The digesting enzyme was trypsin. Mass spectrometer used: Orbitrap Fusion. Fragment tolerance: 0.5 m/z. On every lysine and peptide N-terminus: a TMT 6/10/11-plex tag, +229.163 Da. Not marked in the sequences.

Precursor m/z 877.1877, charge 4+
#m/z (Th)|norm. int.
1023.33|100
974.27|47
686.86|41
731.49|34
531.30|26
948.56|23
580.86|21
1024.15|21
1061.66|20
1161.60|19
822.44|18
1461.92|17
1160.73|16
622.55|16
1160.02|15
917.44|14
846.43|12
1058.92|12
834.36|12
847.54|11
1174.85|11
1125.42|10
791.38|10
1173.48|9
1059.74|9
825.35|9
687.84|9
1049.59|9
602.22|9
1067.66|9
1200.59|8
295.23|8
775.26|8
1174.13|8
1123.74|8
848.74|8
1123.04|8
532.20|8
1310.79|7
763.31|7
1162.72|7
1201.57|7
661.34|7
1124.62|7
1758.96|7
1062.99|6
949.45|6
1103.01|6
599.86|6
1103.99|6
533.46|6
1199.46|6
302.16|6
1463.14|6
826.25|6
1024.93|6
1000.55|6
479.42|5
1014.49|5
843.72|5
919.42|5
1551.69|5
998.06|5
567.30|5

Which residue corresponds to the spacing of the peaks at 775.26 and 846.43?
gap=71.17; residue=alanine (A); residue mass=71.04

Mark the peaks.
y5+ at 533.46; b3+ at 567.30; b9++ at 580.86; y6+ at 661.34; b12++ at 731.49; b5+ at 763.31; y7+ at 775.26; b6+ at 834.36; y8+ at 846.43; y9+ at 917.44; b7+ at 948.56; b7+ M+1 at 949.45; y20-H3PO4++ or y19++ at 974.27; y20++ at 1023.33; y21-H2O++ at 1049.59; y21++ at 1058.92; b8+ at 1061.66; y22++ at 1123.04; b9+ at 1160.73; y23++ at 1173.48; y12+ at 1200.59; y12+ M+1 at 1201.57; b12+ at 1461.92; y15+ at 1551.69; b15+ at 1758.96

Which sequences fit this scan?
{"LGS(+79.97)PVANLVTEAPTVPVALS(+79.97)PGEAANQEASAR": "highly likely, 95%"}

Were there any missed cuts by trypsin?
No.

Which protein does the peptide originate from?
GH01724p (p47, Q7K3Z3), residues 290 to 321.

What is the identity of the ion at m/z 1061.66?
The m/z 1061.66 peak is b8+, meaning the first 8 residues (LGSPVANL), charge 1+.

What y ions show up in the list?
y5, y6, y7, y8, y9, y12, y15, y20, y21, y22 and y23.